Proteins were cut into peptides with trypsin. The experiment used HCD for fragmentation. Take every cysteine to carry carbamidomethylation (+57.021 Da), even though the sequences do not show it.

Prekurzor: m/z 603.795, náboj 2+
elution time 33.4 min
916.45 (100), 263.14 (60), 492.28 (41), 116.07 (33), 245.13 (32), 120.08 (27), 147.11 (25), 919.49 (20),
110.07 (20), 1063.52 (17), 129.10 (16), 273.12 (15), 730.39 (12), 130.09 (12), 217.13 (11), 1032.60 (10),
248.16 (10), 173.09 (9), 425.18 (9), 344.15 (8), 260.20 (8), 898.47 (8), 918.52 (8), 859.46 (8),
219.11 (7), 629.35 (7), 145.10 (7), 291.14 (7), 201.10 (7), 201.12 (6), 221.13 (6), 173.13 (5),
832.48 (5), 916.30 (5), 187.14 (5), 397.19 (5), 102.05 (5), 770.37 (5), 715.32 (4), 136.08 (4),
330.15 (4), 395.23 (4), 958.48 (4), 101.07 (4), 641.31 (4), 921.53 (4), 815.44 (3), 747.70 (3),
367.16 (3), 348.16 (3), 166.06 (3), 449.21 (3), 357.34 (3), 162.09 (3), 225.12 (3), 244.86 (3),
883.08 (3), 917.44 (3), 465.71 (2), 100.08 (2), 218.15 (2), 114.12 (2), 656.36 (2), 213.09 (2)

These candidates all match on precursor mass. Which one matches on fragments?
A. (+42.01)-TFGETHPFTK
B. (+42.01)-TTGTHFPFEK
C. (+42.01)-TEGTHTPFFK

A, (+42.01)-TFGETHPFTK. Counting the matched b and y ions gives 11 for A, 2 for B and 2 for C.

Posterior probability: 0.99
Fragment assignments: 102.05 (Imm-E), 110.07 (Imm-H), 116.07 (a1), 120.08 (Imm-F), 129.10 (y1-H2O), 130.09 (y1-NH3), 147.11 (y1), 217.13 (int PF-CO), 245.13 (int PF), 248.16 (y2), 263.14 (a2), 273.12 (b2-H2O), 291.14 (b2), 330.15 (b3-H2O), 348.16 (b3), 395.23 (y3), 425.18 (int GETH), 492.28 (y4), 629.35 (y5), 715.32 (b6), 730.39 (y6), 916.45 (y8), 1063.52 (y9)